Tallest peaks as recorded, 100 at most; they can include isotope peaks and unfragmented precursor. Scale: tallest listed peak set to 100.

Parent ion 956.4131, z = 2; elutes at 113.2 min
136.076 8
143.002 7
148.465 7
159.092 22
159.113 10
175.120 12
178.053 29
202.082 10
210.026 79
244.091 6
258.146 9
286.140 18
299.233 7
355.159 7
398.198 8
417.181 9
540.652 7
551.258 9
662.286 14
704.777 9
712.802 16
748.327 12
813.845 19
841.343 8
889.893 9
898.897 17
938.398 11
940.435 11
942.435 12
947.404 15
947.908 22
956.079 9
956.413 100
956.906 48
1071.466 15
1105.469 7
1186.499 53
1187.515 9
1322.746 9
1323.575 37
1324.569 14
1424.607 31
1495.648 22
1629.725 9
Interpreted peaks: y1 +R at 175.120, y7 at 942.435, y8 +E at 1071.466, y9 +D at 1186.499, y10 +H at 1323.575, y10++ at 662.286, y11 +T at 1424.607, y11++ at 712.802, y12 +A at 1495.648, y12++ at 748.327, y13++ +M at 813.845, y15++ +GL at 898.897, b3 +DGL at 286.140, b4 +M at 417.181, b8 at 841.343, y15-H2O++ at 889.893, a3 at 258.146, precursor-H2O++ at 947.404, precursor-NH3++ at 947.908, precursor++ at 956.413, EN internal at 244.091, precursor++ iso1 at 956.906, y10 iso1 at 1324.569
Candidates, best first:
1) DGLMATHDEETENFFR, 0.99
Formula: C81H118N22O30S
Precursor mass error: +0.6 ppm
Explained intensity: 65%
Bonds covered: 9 of 15
Observed mass: 1910.812 Da
Residues the ladder does not order: G2-L3, E10-F15

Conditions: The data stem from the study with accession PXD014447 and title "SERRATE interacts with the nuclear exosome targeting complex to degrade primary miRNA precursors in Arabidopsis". The specimen is from Arabidopsis thaliana. Co-immunoprecipitation with tagged NEXT complex subunits (ZCCHC8A, ZCCHC8B, RBM7) and SERRATE from Arabidopsis flowers was used to identify interaction partners, compared with control IPs in wild-type Col-0. The study tests whether SERRATE recruits the nuclear exosome targeting complex to degrade primary miRNA precursors. Digested with trypsin. MS used: Q Exactive.